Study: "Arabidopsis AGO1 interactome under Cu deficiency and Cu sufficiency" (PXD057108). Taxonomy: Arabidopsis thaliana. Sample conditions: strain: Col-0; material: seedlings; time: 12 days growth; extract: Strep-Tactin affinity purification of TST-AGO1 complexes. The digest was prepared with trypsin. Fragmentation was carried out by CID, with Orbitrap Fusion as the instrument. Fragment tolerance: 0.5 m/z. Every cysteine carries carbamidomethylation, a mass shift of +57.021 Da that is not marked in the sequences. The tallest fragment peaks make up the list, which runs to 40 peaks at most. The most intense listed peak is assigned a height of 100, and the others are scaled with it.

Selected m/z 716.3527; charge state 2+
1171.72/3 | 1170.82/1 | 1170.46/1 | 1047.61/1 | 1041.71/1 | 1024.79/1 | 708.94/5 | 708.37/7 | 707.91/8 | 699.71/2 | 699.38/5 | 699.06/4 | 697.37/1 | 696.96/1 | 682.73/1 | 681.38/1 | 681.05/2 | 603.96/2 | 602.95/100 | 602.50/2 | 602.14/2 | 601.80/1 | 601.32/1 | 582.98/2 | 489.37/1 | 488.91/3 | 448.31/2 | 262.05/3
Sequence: RVENNSNQVESR (prob. 0.90)
Molecular formula: C55H94N22O23
Theoretical neutral mass: 1430.6862 Da
Precursor error: +3.2 ppm
Share of listed intensity explained: 2%
Bonds covered: 1 of 11
Precursor neutral mass: 1430.691 Da
Order not fixed by the main ion series: R1-E10, S11-R12
Fragment assignments:
- y2, 262.05